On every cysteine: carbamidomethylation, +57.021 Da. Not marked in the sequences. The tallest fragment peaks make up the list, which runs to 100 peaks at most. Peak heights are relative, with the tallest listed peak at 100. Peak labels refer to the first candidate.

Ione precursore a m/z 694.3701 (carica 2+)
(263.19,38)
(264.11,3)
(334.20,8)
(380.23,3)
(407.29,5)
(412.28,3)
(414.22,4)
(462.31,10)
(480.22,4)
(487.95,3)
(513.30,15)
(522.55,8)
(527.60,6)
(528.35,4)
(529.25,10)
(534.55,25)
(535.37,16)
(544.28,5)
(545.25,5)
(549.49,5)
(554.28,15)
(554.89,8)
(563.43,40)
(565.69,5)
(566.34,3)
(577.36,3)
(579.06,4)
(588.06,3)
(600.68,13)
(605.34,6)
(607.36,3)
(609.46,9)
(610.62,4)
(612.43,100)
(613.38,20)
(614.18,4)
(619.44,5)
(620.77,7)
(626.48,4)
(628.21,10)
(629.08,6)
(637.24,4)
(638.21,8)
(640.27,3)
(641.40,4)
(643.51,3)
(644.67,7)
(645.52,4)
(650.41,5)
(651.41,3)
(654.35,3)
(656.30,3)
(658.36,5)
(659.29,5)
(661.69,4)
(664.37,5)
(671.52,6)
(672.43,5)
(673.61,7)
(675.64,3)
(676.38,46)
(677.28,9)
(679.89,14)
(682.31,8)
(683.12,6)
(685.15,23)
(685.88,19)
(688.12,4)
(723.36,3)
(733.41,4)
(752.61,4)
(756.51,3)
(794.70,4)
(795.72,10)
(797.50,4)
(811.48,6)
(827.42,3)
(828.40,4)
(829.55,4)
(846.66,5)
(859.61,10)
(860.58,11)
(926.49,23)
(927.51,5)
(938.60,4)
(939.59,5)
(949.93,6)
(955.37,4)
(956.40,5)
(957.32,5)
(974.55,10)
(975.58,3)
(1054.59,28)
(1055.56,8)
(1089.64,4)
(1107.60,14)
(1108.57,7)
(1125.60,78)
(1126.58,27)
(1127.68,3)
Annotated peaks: y2 263.19, y3 334.20, b4 414.22, y4 462.31, b10++ 563.43, y5 577.36, y10++ 609.46, y6 733.41, b7 811.48, b8 926.49, b8 iso1 927.51, y8 974.55, y8 iso1 975.58, b9 1054.59, b9 iso1 1055.56, y9 1089.64, b10-H2O 1107.60, b10 1125.60, b10 iso1 1126.58
Peptide: VAQDQLRDKAPF (very high, 99%)
PTMs: none
Mass error: +0.1 ppm
Explained intensity: 33%
Backbone bonds with an ion: 8 of 11
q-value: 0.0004
Source protein: Mannosyl-oligosaccharide 1,2-alpha-mannosidase IA (MAN1A1, P33908)
Position in protein: 157-168
Neutral mass: 1386.726 Da

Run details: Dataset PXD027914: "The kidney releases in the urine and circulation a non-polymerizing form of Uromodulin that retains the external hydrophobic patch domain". organism=Homo sapiens. Conditions of this sample: method: Orbitrap Fusion Lumos, chymotrypsin digest, CID. The digestion used chymotrypsin. Tandem mass spectra were obtained by CID. Fragment tolerance: 0.5 m/z.